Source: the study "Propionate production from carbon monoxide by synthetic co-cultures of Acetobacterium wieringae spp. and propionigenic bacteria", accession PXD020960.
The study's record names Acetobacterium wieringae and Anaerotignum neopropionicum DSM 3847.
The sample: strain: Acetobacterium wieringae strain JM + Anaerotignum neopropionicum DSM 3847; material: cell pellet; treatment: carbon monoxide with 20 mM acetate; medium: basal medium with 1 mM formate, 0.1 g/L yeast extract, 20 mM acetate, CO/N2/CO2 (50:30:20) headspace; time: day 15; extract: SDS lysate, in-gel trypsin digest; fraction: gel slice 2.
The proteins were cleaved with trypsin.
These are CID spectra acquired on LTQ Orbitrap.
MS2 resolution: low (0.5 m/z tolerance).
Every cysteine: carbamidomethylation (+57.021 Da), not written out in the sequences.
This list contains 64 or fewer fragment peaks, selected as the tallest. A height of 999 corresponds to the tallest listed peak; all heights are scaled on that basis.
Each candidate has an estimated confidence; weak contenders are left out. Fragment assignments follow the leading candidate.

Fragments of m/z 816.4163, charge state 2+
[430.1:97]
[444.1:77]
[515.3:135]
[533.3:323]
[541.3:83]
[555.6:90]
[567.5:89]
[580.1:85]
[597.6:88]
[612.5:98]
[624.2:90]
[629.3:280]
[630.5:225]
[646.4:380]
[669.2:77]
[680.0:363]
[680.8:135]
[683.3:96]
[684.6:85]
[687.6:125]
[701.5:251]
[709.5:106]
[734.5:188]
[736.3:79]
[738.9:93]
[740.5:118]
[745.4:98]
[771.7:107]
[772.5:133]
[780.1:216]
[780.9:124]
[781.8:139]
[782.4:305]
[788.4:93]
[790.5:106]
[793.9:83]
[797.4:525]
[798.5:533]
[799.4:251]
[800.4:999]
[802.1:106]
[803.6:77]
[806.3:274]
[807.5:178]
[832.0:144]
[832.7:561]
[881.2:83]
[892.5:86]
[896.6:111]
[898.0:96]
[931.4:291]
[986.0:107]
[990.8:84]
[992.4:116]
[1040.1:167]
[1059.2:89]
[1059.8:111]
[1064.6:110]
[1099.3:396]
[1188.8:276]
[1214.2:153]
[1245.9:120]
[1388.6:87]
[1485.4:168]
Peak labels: y_5 = 533.3; y_6 = 646.4; y_7 = 832.7; y_8 = 931.4; y_9 = 1059.8; y_10 = 1188.8; y_12 = 1388.6; y_13^2+ = 745.4; b_5 = 444.1; b_7 = 701.5; b_8 = 800.4; b_10 = 1099.3; y_5-H2O = 515.3; y_6-NH3 = 629.3; y_13-H2O^2+ = 736.3; b_7-H2O = 683.3; b_8-H2O = 782.4; precursor-H2O^2+ = 807.5
Peptide call: AATEAEQVWIDSLAK [very strong]
Theoretical neutral mass: 1630.8203 Da | Share of listed intensity explained: 43% | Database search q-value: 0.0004 | Protein: Cysteine--tRNA ligase (cysS, A0A1F2PLE6)